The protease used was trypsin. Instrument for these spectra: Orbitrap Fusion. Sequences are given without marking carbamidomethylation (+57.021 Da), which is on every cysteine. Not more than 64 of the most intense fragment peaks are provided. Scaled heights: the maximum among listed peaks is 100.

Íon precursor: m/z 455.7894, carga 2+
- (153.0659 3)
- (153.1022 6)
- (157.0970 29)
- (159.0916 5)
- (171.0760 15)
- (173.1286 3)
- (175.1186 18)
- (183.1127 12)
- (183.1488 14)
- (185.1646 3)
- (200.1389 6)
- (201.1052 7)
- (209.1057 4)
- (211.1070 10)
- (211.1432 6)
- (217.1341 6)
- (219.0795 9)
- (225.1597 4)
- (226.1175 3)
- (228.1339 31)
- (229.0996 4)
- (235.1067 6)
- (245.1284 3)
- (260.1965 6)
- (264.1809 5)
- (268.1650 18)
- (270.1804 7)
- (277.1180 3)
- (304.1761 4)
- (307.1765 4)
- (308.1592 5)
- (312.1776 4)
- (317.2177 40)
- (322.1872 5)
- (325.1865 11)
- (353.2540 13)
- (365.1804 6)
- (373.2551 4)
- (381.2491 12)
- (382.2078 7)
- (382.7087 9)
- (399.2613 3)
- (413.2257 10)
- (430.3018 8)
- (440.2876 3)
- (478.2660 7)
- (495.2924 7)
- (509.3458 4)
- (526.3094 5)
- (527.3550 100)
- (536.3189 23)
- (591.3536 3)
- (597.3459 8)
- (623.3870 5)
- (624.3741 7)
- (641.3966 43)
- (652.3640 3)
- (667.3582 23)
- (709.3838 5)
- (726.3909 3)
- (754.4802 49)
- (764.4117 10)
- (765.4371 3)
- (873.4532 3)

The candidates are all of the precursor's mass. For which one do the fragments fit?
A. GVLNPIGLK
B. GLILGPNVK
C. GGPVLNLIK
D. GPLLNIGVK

A, that is, GVLNPIGLK. Series b and y, matched ions: 9 for A, 0 for B, 1 for C and 3 for D.

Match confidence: 99%
Labelled peaks:
157.0970 b2+
183.1488 internal-PI-CO
200.1389 internal-LN-CO
211.1432 internal-PI
228.1339 internal-LN
260.1965 y2+
264.1809 y5++
268.1650 internal-PIG
270.1804 b3+
317.2177 y3+
325.1865 internal-LNP
381.2491 internal-PIGL
382.2078 internal-NPIG
430.3018 y4+
527.3550 y5+
624.3741 y6-NH3+
641.3966 y6+
754.4802 y7+
Apparently also in the isolation window: FPMYVVR (2+), giving y1+ 175.1186, b2+ 245.1284, y3+ 373.2551, y4+ 536.3189, y5+ 667.3582, y6+ 764.4117